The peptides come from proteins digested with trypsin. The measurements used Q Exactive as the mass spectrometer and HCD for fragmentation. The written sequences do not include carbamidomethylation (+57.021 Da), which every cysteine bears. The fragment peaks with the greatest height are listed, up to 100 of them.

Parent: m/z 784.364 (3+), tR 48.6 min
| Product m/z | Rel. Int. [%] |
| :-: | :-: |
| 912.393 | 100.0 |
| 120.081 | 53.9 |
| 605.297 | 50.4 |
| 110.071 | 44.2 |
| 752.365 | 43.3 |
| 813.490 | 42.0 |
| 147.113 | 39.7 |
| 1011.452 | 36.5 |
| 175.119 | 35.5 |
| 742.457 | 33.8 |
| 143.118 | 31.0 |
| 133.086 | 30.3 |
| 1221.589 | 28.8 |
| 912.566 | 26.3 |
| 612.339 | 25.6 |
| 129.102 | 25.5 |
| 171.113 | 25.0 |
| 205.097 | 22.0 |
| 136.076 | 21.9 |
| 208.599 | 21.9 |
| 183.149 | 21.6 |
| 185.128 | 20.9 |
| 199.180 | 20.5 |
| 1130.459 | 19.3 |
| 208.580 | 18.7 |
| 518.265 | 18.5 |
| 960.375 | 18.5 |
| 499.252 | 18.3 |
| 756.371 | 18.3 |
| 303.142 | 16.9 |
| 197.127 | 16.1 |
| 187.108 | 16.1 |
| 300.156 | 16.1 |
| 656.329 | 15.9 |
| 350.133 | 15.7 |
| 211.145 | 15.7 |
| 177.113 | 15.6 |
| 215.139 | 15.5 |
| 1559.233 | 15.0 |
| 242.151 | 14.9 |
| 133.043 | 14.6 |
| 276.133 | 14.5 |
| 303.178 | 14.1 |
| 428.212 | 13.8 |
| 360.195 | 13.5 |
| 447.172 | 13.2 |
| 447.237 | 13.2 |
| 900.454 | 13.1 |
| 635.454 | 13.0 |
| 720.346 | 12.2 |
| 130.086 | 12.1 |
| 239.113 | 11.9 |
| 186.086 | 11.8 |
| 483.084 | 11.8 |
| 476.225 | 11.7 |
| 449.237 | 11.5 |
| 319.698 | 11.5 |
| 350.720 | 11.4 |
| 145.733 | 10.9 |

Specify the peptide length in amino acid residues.
Length: 22 residues.

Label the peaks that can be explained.
175.119  y1
303.178  y3
360.195  y4
447.237  y5
518.265  y6
605.297  y7
752.365  y8
912.393  y9
1011.452  y10
1221.589  y12
171.113  b2
300.156  b3
428.212  b4
499.252  b5
612.339  b6
1130.459  b10
143.118  a2
183.149  internal PL-CO
185.128  internal AL
186.086  internal GGA
211.145  internal PL
120.081  F immonium
133.043  C(cam) immonium

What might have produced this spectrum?
AVEQALEDNCPLVCFSASGGAR (prob. 0.99)

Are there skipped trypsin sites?
Missed sites: 0.